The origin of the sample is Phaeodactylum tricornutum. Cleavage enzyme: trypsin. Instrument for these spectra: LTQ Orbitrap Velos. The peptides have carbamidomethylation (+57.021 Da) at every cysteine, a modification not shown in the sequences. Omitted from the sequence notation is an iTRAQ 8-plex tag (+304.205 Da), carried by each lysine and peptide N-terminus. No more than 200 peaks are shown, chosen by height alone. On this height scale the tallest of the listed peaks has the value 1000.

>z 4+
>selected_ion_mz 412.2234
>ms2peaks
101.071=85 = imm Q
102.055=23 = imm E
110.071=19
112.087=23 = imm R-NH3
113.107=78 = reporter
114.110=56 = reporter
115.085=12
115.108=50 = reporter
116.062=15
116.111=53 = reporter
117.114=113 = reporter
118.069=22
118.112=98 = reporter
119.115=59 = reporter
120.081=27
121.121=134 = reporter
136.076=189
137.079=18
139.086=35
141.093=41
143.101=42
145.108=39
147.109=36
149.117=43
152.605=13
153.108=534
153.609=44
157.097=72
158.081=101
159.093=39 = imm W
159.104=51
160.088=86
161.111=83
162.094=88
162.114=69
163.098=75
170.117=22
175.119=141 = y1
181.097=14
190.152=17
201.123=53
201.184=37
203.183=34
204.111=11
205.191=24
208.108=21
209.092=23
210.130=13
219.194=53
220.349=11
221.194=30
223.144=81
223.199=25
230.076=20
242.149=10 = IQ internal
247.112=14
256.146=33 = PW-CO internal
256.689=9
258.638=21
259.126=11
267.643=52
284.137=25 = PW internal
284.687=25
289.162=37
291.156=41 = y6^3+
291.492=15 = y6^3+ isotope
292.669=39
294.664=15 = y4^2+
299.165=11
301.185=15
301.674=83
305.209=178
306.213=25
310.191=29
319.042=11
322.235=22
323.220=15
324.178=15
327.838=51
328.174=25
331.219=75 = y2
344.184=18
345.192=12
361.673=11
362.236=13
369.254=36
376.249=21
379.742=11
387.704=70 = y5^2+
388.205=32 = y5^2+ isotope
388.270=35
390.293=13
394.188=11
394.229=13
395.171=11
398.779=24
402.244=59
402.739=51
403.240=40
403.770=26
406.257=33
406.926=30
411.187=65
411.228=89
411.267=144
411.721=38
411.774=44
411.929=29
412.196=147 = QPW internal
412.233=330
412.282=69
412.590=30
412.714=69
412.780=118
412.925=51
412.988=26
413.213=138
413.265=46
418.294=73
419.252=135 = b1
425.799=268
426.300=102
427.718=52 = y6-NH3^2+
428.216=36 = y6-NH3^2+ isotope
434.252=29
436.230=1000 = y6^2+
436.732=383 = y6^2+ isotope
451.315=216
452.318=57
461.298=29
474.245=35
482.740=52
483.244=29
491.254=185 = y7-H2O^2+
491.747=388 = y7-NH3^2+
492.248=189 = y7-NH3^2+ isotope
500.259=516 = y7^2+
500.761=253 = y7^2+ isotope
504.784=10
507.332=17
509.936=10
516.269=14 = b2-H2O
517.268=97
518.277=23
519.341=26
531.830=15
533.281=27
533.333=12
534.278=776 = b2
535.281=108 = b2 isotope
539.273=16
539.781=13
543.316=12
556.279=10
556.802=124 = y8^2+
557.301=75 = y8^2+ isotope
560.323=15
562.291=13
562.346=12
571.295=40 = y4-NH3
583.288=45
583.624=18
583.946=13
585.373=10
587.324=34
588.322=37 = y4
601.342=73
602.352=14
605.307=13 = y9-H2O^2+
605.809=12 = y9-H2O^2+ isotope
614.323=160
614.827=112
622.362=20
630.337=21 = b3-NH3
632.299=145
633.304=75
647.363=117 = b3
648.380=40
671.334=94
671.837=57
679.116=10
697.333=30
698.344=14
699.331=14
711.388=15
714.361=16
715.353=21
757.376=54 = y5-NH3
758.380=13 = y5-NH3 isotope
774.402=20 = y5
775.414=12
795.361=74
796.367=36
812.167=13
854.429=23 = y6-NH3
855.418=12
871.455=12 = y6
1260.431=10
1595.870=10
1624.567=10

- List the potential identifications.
  NDIQPWQERR
Estimated confidence: 99%